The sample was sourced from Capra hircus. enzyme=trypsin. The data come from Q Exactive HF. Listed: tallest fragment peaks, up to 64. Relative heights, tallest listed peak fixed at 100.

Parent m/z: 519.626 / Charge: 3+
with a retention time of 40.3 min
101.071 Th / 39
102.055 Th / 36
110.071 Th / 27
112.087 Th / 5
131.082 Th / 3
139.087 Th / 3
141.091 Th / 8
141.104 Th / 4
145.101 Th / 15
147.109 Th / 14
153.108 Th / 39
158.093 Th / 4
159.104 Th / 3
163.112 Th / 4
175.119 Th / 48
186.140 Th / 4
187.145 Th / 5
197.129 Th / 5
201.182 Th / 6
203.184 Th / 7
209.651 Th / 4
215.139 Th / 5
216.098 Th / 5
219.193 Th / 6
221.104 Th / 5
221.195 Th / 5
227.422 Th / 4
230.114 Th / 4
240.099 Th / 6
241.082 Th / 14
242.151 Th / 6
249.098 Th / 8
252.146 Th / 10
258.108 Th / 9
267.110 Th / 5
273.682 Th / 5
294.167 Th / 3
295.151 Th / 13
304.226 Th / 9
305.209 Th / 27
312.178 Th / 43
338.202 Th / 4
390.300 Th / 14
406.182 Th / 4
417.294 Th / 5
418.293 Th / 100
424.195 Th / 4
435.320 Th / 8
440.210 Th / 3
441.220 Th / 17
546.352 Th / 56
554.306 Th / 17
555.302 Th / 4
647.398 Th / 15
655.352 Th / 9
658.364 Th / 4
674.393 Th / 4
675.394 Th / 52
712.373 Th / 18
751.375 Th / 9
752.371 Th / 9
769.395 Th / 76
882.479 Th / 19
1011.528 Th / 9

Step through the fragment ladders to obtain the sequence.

The precursor, m/z 519.626 with charge state 3+, has neutral mass 1555.856 Da.

y series | from C-terminus | start H2O + H+ (19.018):
y1 175.119: +156.101 = R
y2 312.178: +137.059 = H
y3 441.220: +129.042 = E
y4 554.306: +113.086 = L/I
y5 655.352: +101.046 = T
y6 712.373: +57.021 = G
y7 769.395: +57.022 = G
y8 882.479: +113.084 = L/I
y9 1011.528: +129.049 = E
Delta (MH+ - last y): 545.34 = possibly L/I + Q, after taking off the terminal +304.21 (order not shown)

b series from the N-terminal end, starting value H+ (1.007):
b1 418.293: +417.286 = L/I with the terminal +304.21
b2 546.352: +128.059 = Q
b3 675.394: +129.042 = E

We match the spectrum to [+304.2054]-LQELGGTLEHR, calculated mass 1555.863 Da. The masses do not tell L from I, so that choice is not read from the ladders.

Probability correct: 99%
Ion assignments:
ion	m/z
Q immonium	101.071
E immonium	102.055
H immonium	110.071
R-NH3 immonium	112.087
y1-NH3	158.093
y1	175.119
internal TL-CO	187.145
internal TL-H2O	197.129
internal TL	215.139
internal GGT	216.098
internal QE-CO	230.114
internal QE-H2O	240.099
internal EH-H2O	249.098
internal QE	258.108
internal EH	267.110
y2-H2O	294.167
y2-NH3	295.151
y2	312.178
a1	390.300
b1	418.293
y3-NH3	424.195
y3	441.220
b2	546.352
y4	554.306
a3	647.398
y5	655.352
b3	675.394
y6	712.373
y7-NH3	752.371
y7	769.395
y8	882.479
y9	1011.528